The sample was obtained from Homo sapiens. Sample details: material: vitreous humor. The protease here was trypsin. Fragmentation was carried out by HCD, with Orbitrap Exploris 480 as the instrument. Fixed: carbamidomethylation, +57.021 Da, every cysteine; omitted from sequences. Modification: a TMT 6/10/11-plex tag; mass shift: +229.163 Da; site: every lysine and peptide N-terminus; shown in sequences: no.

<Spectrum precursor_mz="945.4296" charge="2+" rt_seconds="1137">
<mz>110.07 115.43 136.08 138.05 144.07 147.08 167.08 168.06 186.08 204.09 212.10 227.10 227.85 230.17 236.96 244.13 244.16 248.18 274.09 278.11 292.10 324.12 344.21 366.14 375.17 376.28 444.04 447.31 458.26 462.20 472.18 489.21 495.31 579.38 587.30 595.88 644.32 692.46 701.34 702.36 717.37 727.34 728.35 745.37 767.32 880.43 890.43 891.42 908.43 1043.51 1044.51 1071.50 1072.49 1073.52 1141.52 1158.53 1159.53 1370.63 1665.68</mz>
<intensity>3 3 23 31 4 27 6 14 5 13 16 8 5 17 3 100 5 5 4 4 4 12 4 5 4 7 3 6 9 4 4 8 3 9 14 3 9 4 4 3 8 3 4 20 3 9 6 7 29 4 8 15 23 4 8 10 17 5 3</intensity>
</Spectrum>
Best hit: NNEGTYYSPNYNPQ
Estimated probability: 99%
PTMs: only the fixed ones; Elemental formula: C80[13C]4H117N20[15N]O29; Error: +0.8 ppm; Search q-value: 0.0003; From protein: Ceruloplasmin (CP, P00450); Protein's organism: Homo sapiens; Measured neutral mass: 1888.845 Da; Cleavage: one end was not made by the enzyme; Order taken from the database: P9-N12
Annotation: {"y1": 147.08, "y2": 244.13, "b1": 344.21, "b2": 458.26, "b3": 587.30, "b4": 644.32, "b5": 745.37, "b6": 908.43, "b7": 1071.50, "b8": 1158.53, "y2-NH3": 227.10, "b6-H2O": 890.43, "a5": 717.37, "a6": 880.43, "PN internal": 212.10, "NY internal": 278.11, "PNY internal": 375.17, "YSPN internal": 462.20, "PNYN internal": 489.21, "immonium Y": 136.08, "cleaved tag": 230.17, "b6-H2O isotope": 891.42}